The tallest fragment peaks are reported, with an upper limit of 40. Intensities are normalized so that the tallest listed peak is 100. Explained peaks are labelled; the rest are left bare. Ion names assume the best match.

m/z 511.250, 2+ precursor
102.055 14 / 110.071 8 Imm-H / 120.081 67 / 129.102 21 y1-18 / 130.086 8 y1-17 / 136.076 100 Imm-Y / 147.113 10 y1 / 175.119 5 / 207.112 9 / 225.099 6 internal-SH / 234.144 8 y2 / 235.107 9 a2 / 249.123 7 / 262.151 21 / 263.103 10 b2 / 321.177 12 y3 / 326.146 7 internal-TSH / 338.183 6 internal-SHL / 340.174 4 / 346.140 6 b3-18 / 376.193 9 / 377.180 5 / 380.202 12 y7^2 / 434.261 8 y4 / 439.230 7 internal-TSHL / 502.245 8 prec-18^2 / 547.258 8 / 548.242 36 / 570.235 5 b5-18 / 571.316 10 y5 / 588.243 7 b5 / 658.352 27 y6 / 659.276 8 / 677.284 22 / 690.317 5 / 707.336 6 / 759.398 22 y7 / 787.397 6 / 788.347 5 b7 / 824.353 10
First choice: (fo)-AYTSHLSSK
Match confidence: moderate
Next best: none in contention

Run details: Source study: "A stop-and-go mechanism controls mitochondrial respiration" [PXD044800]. The sample comes from Saccharomyces cerevisiae. Digestion enzyme: trypsin. Mass spectrometer used: Orbitrap Exploris 480.